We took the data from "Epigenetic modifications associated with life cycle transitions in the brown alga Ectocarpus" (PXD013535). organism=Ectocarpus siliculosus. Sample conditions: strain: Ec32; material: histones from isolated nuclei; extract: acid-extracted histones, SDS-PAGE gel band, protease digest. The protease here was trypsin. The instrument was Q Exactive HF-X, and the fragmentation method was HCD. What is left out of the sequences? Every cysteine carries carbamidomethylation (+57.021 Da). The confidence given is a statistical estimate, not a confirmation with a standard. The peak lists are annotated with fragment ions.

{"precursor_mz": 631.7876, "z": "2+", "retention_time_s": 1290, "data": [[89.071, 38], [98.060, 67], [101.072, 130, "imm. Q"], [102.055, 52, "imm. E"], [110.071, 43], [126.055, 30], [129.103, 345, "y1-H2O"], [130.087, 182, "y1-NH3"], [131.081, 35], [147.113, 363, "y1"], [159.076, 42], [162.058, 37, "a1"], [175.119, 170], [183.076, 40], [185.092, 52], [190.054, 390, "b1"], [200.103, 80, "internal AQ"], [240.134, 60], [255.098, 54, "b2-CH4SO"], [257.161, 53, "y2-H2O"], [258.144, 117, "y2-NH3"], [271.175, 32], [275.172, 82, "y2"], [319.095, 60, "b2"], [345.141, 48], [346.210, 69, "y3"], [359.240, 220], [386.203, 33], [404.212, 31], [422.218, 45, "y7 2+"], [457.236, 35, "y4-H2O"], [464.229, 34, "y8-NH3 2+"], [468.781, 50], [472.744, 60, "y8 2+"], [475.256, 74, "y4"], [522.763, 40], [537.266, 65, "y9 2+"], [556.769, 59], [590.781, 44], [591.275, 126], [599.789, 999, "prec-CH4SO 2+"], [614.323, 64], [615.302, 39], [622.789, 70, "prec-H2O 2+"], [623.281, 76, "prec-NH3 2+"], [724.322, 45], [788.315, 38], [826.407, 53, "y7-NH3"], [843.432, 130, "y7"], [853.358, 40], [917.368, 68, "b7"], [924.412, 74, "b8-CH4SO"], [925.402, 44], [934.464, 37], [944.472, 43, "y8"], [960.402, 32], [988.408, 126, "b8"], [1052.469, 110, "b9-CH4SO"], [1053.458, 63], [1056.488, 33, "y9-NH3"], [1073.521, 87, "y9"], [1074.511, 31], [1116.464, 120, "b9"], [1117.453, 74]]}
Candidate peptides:
* (ac)-M(ox)ETPRDEAQK, 99%
Mods: acetylation on the N-terminus and oxidation on M1 | Mass error: -0.2 ppm | Intensity explained: 71% | Bond coverage: 7 of 9 | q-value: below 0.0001